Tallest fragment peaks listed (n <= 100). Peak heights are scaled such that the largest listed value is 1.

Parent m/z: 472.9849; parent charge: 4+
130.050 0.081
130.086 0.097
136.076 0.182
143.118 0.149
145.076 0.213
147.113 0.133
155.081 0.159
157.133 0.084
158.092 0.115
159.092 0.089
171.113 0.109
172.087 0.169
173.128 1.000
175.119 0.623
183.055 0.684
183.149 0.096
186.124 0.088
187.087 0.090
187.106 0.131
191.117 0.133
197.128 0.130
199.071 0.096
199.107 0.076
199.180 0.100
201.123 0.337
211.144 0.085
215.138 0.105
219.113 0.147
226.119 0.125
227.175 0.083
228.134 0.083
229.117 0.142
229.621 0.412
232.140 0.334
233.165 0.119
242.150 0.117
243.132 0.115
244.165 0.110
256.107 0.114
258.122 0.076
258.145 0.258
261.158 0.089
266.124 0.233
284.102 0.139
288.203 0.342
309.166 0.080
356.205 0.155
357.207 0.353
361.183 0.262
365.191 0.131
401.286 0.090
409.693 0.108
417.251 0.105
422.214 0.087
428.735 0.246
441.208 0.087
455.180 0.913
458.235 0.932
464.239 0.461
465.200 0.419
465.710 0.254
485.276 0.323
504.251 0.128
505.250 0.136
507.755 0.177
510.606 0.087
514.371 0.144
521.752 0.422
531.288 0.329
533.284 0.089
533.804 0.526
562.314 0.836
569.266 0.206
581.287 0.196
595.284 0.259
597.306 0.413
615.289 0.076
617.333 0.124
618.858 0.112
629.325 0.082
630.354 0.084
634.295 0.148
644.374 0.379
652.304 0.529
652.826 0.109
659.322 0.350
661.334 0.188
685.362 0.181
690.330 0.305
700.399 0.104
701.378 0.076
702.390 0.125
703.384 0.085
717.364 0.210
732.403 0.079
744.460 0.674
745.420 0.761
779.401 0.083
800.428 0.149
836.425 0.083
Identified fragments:
175.12	y1 +R
232.14	y2 +G
361.18	y3 +E
458.24	y4 +P
229.62	y4^2+
581.29	y15^3+
219.11	b2 +FA
521.75	b9^2+
595.28	b10^2+ +F
158.09	y1-NH3
172.09	y3-H2O^2+
441.21	y4-NH3
569.27	y5-H2O
191.12	a2
Assignment: FADKDSHQIFLEPEGR - 0.99
Modifications: none; Chemical formula: C84H125N23O27; Explained intensity: 19%; Cleavages seen: 8 of 15; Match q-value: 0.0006; Neutral mass: 1887.910 Da

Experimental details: Recorded for this sample: organism: Synechococcus; treatment: cyanophage infection. The protease here was trypsin. Fragment spectra were generated by HCD and measured on Q Exactive.